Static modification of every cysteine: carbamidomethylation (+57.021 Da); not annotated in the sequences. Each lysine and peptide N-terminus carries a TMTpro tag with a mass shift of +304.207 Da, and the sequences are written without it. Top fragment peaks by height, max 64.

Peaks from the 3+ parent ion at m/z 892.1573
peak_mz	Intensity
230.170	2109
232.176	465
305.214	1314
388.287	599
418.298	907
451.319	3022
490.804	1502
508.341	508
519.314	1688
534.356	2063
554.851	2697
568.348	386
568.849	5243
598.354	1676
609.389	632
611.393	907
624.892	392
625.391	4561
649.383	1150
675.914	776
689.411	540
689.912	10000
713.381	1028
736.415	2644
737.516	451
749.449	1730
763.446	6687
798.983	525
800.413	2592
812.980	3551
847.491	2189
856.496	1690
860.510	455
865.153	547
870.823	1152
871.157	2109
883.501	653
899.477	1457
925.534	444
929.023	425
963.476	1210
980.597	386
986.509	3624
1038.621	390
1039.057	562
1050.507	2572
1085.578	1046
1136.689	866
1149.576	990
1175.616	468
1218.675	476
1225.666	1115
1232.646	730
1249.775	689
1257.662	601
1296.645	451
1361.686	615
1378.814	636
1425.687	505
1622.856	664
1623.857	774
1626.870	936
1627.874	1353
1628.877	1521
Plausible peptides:
* KNEGVIEFVSYSDM[Oxidation]K [secure, 99%]
Molecular formula: C101[13C]21H195N21[15N]6O36S | Error: -0.2 ppm | Matched intensity: 76% | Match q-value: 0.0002 | Stretches of unproven order: N2-E3
Marked peaks:
689.912	b7++
763.446	b8++
568.849	b5++
625.391	b6++
986.509	y6-CH4SO+
812.980	b9++
451.319	y1+
736.415	y4-CH4SO+
800.413	y4+
1050.507	y6+
847.491	b10-H2O++
871.157	precursor-CH4SO+++ iso1
534.356	y2-CH4SO+
856.496	b10++
519.314	b4++
598.354	y2+
490.804	b3++
899.477	y5-CH4SO+
305.214	whole tag
963.476	y5+
870.823	precursor-CH4SO+++
649.383	y3-CH4SO+
1085.578	y7-CH4SO+
713.381	y3+
1149.576	y7+
1136.689	b5+
1232.646	y8-CH4SO+
1249.775	b6+
1378.814	b7+
1361.686	y9-CH4SO+
1039.057	b13++
1425.687	y9+
737.516	b1+
1296.645	y8+
929.023	b11-H2O++
980.597	b3+

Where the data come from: Source organism: Homo sapiens. Experimental condition: strain: GSC456; material: glioblastoma stem cells; health: glioblastoma; fraction: 04. Proteolytic enzyme: trypsin. Acquisition: HCD on Orbitrap Fusion Lumos.